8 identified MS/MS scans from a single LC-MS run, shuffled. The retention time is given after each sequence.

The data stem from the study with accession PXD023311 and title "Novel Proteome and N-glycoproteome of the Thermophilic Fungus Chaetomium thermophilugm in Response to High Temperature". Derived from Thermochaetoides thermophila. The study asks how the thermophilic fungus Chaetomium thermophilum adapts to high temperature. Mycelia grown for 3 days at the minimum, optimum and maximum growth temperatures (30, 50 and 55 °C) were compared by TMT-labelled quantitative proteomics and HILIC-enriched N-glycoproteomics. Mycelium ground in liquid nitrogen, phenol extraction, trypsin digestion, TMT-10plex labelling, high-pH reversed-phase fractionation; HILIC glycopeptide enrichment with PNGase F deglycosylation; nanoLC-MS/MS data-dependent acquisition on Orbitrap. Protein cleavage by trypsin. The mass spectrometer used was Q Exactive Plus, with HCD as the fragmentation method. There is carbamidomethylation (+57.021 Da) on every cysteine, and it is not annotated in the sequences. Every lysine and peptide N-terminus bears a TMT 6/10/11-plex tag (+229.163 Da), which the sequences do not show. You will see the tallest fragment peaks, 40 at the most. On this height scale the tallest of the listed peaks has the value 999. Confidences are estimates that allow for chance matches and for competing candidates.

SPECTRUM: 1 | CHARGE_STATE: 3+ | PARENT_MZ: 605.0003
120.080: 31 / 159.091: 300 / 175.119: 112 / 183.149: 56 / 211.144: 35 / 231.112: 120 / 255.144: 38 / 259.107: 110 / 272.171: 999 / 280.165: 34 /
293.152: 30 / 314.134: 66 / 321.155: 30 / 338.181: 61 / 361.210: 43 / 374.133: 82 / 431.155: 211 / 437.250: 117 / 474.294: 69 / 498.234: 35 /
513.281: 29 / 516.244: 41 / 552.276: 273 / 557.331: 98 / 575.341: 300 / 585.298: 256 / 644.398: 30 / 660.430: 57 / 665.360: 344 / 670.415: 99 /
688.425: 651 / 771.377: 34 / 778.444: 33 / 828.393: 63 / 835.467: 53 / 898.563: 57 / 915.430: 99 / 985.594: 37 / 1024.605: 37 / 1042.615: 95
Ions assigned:
- 159.091: Imm-W
- 175.119: y1
- 183.149: internal LP-CO
- 211.144: internal LP
- 255.144: y2-NH3
- 272.171: y2
- 293.152: y5(2+)
- 314.134: internal PTD
- 361.210: b1
- 474.294: b2
- 557.331: b3-H2O
- 575.341: b3
- 585.298: y5
- 660.430: a4
- 670.415: b4-H2O
- 688.425: b4
- 771.377: y6
- 828.393: y7
- 898.563: b6
- 915.430: y8
- 985.594: b7
- 1024.605: b8-H2O
- 1042.615: b8
Sequences that fit:
1. MLTLPLSGWPTDPR (0.99)
RT (min): 33.6

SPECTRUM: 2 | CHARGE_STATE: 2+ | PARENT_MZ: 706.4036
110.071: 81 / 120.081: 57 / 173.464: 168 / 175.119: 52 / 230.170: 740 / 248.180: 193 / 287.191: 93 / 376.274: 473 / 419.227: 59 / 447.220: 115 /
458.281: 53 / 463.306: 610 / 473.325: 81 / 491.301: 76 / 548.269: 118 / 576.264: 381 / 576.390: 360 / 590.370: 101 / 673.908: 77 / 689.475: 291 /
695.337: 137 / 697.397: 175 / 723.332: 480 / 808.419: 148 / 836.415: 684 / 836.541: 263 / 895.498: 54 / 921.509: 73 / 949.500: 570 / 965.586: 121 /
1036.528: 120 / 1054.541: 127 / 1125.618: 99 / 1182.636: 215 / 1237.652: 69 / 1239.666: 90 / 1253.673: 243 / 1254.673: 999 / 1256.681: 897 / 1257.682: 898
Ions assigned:
- 120.081: Imm-F
- 230.170: intact tag
- 287.191: b1
- 376.274: y1
- 419.227: a2
- 447.220: b2
- 463.306: y2
- 548.269: a3
- 576.264: b3
- 576.390: y3
- 689.475: y4
- 695.337: a4
- 697.397: precursor-H2O(2+)
- 723.332: b4
- 808.419: a5
- 836.415: b5
- 836.541: y5
- 921.509: a6
- 949.500: b6
- 965.586: y6
- 1036.528: b7
- 1125.618: y7
Sequences that fit:
1. GCEFLISK (0.99)
RT (min): 23.6

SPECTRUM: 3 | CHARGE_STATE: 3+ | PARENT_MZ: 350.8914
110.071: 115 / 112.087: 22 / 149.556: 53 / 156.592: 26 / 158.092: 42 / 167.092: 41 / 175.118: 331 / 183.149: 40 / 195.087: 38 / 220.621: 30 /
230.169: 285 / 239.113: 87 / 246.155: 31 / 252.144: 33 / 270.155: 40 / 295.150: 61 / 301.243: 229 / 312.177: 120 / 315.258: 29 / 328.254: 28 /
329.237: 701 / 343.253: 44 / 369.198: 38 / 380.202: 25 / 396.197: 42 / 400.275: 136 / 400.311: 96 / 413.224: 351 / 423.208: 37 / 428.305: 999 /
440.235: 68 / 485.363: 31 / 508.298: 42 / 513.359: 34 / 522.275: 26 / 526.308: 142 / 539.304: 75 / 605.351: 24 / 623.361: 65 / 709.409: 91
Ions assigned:
- 110.071: Imm-H
- 112.087: Imm-R-NH3
- 156.592: y2(2+)
- 158.092: y1-NH3
- 175.118: y1
- 230.169: intact tag
- 239.113: internal TH
- 295.150: y2-NH3
- 301.243: a1
- 312.177: y2
- 329.237: b1
- 396.197: y3-NH3
- 400.311: a2
- 413.224: y3
- 428.305: b2
- 508.298: y4-H2O
- 526.308: y4
- 605.351: y5-H2O
- 623.361: y5
Sequences that fit:
1. VVPLTHR (0.99)
RT (min): 11.6

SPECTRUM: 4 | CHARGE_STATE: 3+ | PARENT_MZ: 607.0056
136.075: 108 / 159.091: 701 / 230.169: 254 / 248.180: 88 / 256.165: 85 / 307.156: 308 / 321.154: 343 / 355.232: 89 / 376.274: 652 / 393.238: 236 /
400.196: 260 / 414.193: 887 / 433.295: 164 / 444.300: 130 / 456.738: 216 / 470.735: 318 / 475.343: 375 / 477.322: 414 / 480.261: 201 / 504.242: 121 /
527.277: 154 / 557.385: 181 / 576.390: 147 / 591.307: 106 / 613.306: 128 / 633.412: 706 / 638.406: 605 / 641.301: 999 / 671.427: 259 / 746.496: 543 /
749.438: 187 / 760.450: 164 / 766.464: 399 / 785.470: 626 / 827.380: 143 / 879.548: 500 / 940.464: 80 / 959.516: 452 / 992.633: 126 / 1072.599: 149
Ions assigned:
- 136.075: Imm-Y
- 159.091: Imm-W
- 230.169: intact tag
- 321.154: b3(2+)
- 355.232: internal ILQ
- 376.274: y1
- 414.193: b4(2+)
- 470.735: b5(2+)
- 475.343: y2
- 504.242: b2
- 527.277: b6(2+)
- 591.307: b7(2+)
- 613.306: a3
- 638.406: y3
- 641.301: b3
- 749.438: y4-NH3
- 766.464: y4
- 827.380: b4
- 879.548: y5
- 940.464: b5
- 992.633: y6
Sequences that fit:
1. NCHWILQYVK (0.99)
RT (min): 26.1

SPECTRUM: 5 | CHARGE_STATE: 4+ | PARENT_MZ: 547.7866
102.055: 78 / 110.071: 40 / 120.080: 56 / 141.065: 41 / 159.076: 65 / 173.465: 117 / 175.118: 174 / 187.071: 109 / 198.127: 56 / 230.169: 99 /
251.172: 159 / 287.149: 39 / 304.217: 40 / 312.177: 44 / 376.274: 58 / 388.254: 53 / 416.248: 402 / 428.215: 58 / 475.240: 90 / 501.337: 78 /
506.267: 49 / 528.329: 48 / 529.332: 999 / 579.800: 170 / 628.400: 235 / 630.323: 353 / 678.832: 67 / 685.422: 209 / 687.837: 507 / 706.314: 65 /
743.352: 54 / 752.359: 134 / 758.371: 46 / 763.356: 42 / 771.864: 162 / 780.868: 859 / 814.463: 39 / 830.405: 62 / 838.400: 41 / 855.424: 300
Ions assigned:
- 102.055: Imm-E
- 110.071: Imm-H
- 120.080: Imm-F
- 159.076: internal GE-CO
- 175.118: y1
- 187.071: internal GE
- 230.169: intact tag
- 312.177: y2
- 388.254: a1
- 416.248: b1
- 428.215: y6(2+)
- 475.240: y3
- 501.337: a2
- 506.267: y7(2+)
- 529.332: b2
- 579.800: y8(2+)
- 628.400: b3
- 630.323: y9(2+)
- 678.832: y10-H2O(2+)
- 685.422: b4
- 687.837: y10(2+)
- 743.352: y11-H2O(2+)
- 752.359: y11(2+)
- 758.371: y5
- 771.864: y12-H2O(2+)
- 780.868: y12(2+)
- 814.463: b5
- 830.405: y13(2+)
- 838.400: y6-NH3
- 855.424: y6
Sequences that fit:
1. WLVGEDTFRPPWYHR (0.99)
RT (min): 29.0

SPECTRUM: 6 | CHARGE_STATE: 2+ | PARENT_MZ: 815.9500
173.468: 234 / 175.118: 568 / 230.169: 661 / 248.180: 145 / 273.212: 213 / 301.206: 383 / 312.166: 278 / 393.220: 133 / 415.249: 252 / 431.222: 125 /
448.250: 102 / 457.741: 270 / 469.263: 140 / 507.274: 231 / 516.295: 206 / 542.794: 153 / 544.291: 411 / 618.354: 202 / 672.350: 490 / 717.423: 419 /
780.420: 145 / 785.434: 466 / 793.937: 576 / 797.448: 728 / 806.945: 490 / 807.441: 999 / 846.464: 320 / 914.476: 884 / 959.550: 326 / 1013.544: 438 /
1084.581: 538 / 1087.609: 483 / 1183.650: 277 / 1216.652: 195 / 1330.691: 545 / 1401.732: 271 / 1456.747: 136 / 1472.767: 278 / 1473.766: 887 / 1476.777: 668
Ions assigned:
- 175.118: y1
- 230.169: intact tag
- 273.212: a1
- 301.206: b1
- 415.249: b2
- 431.222: y4-NH3
- 448.250: y4
- 516.295: a3
- 544.291: b3
- 618.354: y6
- 672.350: b4
- 717.423: y7
- 785.434: b5
- 806.945: precursor-H2O(2+)
- 807.441: precursor-NH3(2+)
- 846.464: y8
- 914.476: b6
- 959.550: y9
- 1013.544: b7
- 1084.581: b8
- 1087.609: y10
- 1183.650: b9
- 1216.652: y11
- 1330.691: y12
Sequences that fit:
1. ANEQLEVAVTTAR (0.99)
RT (min): 18.9

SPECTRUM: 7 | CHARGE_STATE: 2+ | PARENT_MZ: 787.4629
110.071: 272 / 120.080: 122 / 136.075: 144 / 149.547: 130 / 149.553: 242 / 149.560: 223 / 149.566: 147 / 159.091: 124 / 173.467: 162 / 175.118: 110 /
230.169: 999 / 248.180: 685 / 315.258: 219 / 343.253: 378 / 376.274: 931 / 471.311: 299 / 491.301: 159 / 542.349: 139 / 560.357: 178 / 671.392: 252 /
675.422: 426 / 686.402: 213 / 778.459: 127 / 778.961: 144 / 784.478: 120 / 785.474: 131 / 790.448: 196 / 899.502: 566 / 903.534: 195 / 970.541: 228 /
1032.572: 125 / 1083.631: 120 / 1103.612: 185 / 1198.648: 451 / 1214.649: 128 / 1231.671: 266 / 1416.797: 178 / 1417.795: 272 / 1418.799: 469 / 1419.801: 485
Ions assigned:
- 230.169: intact tag
- 315.258: a1
- 343.253: b1
- 376.274: y1
- 471.311: b2
- 491.301: y2
- 542.349: b3
- 671.392: b4
- 675.422: y4
- 778.459: precursor-H2O(2+)
- 778.961: precursor-H2O(2+) isotope
- 784.478: b5
- 790.448: y5
- 899.502: b6
- 903.534: y6
- 970.541: b7
- 1032.572: y7
- 1083.631: b8
- 1103.612: y8
- 1198.648: b9
- 1214.649: y9-NH3
- 1231.671: y9
Sequences that fit:
1. IQAELDALDK (0.99)
RT (min): 27.8

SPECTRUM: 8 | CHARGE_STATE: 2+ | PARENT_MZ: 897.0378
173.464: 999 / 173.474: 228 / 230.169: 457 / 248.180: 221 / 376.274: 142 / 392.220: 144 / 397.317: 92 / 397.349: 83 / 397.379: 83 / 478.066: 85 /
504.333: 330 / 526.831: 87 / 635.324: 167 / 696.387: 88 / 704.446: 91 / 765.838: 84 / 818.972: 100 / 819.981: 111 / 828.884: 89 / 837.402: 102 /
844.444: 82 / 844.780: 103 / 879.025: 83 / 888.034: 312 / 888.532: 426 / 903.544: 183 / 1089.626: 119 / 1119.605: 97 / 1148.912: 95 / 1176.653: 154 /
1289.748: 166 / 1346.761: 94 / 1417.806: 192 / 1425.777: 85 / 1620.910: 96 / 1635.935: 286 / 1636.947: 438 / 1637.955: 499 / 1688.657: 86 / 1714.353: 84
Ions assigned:
- 230.169: intact tag
- 376.274: y1
- 504.333: y3
- 704.446: y5
- 888.034: precursor-H2O(2+)
- 888.532: precursor-NH3(2+)
- 903.544: y7
- 1089.626: b6
- 1119.605: y9
- 1176.653: b7
- 1289.748: b8
- 1346.761: b9
- 1417.806: b10
Sequences that fit:
1. SKSEAQSIGAK (0.99)
RT (min): 11.5